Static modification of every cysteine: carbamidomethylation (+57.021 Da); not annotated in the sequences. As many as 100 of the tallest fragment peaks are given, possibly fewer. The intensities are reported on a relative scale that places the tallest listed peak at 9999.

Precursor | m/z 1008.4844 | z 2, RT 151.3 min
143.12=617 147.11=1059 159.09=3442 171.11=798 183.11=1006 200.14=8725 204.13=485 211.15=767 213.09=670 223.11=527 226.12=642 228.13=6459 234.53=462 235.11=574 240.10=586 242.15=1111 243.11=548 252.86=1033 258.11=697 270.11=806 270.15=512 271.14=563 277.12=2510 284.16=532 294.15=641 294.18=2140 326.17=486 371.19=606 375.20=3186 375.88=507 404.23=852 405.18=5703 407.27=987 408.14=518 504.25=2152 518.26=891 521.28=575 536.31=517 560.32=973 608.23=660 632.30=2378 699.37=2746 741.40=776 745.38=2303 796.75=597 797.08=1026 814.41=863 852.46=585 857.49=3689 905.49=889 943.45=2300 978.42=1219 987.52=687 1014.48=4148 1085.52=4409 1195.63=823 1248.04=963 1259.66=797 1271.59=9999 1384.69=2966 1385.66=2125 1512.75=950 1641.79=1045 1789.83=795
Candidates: {"NIFEQIWAAEDYEIFK": 0.90}
Calculated monoisotopic mass: 2014.9676 Da
Bond coverage: 14 of 15
Protein match: Cilia- and flagella-associated protein 36 (NEMVEDRAFT_v1g212454, A7SHQ3)
Protein positions: 94-109
Taxon: Nematostella vectensis
Observed mass: 2014.954 Da
Fragment matches: 147.11 = y1, 294.18 = y2, 407.27 = y3, 536.31 = y4, 699.37 = y5, 814.41 = y6, 943.45 = y7, 1014.48 = y8, 1085.52 = y9, 1271.59 = y10, 1384.69 = y11, 1512.75 = y12, 1641.79 = y13, 228.13 = b2, 375.20 = b3, 504.25 = b4, 632.30 = b5, 745.38 = b6, 200.14 = a2, 242.15 = QI internal, 277.12 = FE internal, 371.19 = EQI internal, 405.18 = FEQ internal, 408.14 = EDY internal, 518.26 = IFEQ internal, 159.09 = immonium W

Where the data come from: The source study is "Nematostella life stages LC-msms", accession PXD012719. Source organism: Nematostella vectensis. Digestion was done with trypsin. The instrument in this experiment was Q Exactive; ions were fragmented by HCD.